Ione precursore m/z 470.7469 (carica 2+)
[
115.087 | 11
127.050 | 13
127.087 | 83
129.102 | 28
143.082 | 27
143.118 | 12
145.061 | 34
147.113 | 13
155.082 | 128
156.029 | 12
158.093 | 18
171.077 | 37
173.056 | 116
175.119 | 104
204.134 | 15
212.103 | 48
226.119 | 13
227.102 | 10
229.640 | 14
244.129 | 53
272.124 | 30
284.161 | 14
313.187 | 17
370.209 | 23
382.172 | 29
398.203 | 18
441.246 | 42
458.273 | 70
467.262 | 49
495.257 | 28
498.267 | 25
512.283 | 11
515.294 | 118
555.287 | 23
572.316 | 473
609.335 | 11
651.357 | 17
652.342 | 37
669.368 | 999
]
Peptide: DGVPGGP(ox)GIR
Match confidence: 70%
Could also be: something else (confidence 30%)
Precursor neutral mass: 939.479 Da
Marked peaks: y7 669.37; y6 572.32; internal PG 155.08; y5 515.29; b2 173.06; y1 175.12; internal PG-CO 127.09; y4 458.27; a3 244.13; internal PGG 212.10; y4-NH3 441.25; internal GP(ox) 171.08; y7-NH3 652.34; a2 145.06; b3 272.12; internal PGGP(ox)G 382.17; internal PGGP(ox)GI 495.26; internal GP(ox)-CO 143.08; y5-NH3 498.27; y6-NH3 555.29; y1-NH3 158.09; internal P(ox)GI 284.16

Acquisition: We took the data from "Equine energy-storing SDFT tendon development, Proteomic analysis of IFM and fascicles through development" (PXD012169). The sample was obtained from Equus caballus. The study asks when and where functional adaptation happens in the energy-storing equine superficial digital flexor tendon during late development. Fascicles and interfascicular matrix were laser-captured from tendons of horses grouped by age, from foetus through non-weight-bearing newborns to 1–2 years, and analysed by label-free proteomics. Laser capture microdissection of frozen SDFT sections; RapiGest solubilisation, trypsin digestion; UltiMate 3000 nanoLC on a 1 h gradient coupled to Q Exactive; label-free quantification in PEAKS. For digestion, trypsin was used. Which instrument? Q Exactive.